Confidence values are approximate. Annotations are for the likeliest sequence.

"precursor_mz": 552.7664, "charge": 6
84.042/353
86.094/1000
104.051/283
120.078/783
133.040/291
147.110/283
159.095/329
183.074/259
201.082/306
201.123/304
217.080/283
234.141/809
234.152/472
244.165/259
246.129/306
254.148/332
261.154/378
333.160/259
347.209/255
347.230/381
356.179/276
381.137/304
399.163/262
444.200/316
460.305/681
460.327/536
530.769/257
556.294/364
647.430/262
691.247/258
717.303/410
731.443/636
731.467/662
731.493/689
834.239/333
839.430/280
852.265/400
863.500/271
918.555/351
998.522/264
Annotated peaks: 86.094: immonium L/I; 104.051: immonium M; 120.078: immonium F; 147.110: y1; 183.074: b2-H2O; 201.082: b2; 234.141: y2; 347.230: y3; 460.305: y4; 731.467: y7; 834.239: b7-H2O; 852.265: b7
Rank 1: EAESC(+57.02)DC(+57.02)LQGFQLTHSLGGGTGSGMGTLLISK
Est. probability: 55%

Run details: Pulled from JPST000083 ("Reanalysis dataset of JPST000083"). Biological source: Homo sapiens. The protease used was trypsin. Acquired on TripleTOF 5600.